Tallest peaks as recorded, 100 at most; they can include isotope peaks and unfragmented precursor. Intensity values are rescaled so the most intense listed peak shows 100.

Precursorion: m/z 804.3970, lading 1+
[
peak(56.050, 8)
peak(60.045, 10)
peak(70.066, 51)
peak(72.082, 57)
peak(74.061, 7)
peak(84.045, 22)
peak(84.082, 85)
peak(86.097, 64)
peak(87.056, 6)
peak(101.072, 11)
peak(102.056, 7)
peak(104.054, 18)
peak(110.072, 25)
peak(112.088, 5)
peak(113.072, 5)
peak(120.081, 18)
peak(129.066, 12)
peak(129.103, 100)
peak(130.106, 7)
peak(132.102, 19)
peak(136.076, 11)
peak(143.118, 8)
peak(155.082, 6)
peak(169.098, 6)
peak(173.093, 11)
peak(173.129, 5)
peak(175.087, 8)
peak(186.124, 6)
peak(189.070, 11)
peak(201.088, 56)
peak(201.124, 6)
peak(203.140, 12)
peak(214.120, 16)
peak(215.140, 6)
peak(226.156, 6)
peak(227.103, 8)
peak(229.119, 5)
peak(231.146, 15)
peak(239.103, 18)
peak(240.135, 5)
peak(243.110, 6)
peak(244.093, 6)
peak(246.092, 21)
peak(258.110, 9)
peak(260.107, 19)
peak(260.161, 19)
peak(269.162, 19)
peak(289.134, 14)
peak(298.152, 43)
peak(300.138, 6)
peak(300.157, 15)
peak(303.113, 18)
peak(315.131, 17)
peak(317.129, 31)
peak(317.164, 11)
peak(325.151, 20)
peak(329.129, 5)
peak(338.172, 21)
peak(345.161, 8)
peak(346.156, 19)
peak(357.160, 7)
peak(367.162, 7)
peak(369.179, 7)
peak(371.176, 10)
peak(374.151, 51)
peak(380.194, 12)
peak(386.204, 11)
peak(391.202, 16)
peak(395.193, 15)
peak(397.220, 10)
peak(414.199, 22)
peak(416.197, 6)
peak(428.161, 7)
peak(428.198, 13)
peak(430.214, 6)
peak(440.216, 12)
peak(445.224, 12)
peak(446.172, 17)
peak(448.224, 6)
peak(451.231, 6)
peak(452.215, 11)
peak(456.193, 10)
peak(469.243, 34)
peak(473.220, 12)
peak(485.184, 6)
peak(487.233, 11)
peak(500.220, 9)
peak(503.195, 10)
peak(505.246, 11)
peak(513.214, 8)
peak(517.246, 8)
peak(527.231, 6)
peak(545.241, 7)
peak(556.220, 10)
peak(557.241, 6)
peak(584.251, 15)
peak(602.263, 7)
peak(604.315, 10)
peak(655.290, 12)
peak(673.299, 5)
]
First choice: AEVGGMGAL (confident, 99%)
Modifications: none
Bonds covered: 7 of 8
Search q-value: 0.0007
Protein: Protein transport protein Sec61 subunit alpha isoform 2 (SEC61A2, Q9H9S3)
Protein's organism: Homo sapiens
Neutral mass: 803.390 Da
Residues the ladder does not order: A1-E2
Identified fragments: 72.082 [immonium V] | 84.045 [immonium E-H2O] | 86.097 [immonium L/I] | 102.056 [immonium E] | 104.054 [immonium M] | 132.102 [y1] | 173.093 [a2] | 201.088 [b2] | 203.140 [y2] | 214.120 [internal VGG] | 246.092 [internal GGM] | 260.107 [internal MGA] | 260.161 [y3] | 300.157 [b3] | 303.113 [internal GGMG] | 317.129 [internal GMGA] | 345.161 [internal VGGM] | 386.204 [a5] | 391.202 [y4] | 414.199 [b5] | 448.224 [y5] | 505.246 [y6] | 517.246 [a6] | 527.231 [b6-H2O] | 545.241 [b6] | 584.251 [b7-H2O] | 602.263 [b7] | 604.315 [y7] | 655.290 [b8-H2O] | 673.299 [b8]

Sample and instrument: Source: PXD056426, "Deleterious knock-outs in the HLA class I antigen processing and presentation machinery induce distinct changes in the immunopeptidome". organism=Homo sapiens. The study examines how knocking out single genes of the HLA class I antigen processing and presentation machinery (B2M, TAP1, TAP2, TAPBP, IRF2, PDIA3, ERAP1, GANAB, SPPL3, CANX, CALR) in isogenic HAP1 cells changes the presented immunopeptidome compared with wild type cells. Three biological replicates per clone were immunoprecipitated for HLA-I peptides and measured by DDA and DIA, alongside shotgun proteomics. Experimental condition: strain: HAP1; material: cultured cells; extract: HLA class I immunopeptides (W6/32 immunoprecipitation). Enzyme field: none; sample not digested. Fragmentation by HCD; spectra measured on Q Exactive HF.